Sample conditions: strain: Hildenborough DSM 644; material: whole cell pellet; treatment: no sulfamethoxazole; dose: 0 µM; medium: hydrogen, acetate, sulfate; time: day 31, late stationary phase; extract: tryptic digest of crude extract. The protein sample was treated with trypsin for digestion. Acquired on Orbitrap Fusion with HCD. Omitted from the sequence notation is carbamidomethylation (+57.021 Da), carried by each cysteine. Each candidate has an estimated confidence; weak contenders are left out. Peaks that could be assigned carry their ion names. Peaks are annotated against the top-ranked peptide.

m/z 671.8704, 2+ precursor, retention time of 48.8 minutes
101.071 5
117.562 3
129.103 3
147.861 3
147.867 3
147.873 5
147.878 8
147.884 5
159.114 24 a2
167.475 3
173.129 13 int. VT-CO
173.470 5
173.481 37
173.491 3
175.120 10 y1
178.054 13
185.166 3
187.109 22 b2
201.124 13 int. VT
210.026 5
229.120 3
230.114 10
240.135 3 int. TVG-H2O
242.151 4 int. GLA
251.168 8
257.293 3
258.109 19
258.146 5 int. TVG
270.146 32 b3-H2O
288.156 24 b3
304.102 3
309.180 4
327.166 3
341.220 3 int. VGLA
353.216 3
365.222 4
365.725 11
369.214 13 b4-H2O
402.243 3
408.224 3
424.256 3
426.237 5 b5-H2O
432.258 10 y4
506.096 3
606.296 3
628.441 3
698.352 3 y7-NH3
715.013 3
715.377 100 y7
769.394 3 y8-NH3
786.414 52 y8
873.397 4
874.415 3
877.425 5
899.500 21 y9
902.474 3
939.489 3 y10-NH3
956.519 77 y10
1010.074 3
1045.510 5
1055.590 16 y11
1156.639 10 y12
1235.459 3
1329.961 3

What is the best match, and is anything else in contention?
#1 SVTVGLAPGESGLR | 0.99

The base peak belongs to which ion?
The ion y7 gives the peak at m/z 715.377; it corresponds to the last 7 residues (PGESGLR), charge 1+.

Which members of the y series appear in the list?
y1, y4, y7, y8, y9, y10, y11 and y12.

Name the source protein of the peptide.
Histidine kinase A domain protein (DVU_2964, Q726Z2), residues 103 to 116.

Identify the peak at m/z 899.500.
Peak m/z 899.500 -> y9: the last 9 residues (LAPGESGLR), charge 1+.